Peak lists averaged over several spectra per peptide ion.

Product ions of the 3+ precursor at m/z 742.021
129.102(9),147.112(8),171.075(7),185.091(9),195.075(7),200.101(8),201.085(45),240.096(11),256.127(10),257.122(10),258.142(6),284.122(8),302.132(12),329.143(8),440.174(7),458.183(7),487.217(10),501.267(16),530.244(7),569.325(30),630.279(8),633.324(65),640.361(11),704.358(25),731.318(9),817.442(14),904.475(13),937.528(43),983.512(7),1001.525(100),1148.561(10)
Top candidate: AETSSATTAQQM[Oxidation]PSLAPM[Oxidation]LEK (90%)
PTMs: oxidation on M12 and oxidation on M18; Calculated mass: 2223.0399 Da; Intensity explained: 88%; Bonds covered: 9 of 20; Taxon: Escherichia coli
Peak annotations:
1001.525	y_9
633.324	y_5
201.085	b_2
937.528	y_9-CH4SO
569.325	y_5-CH4SO
704.358	y_6
501.267	y_9^2+
817.442	y_7
904.475	y_8
302.132	b_3
640.361	y_6-CH4SO
257.122	int QQ
1148.561	y_10
487.217	int PM[Oxidation]LE
731.318	b_8-H2O
129.102	y_1-H2O
185.091	int PS
147.112	y_1
284.122	b_3-H2O
200.101	int AQ
458.183	b_5-H2O
983.512	y_9-H2O
258.142	y_2-H2O

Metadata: Source species: Escherichia coli. Tandem mass spectra were obtained by HCD.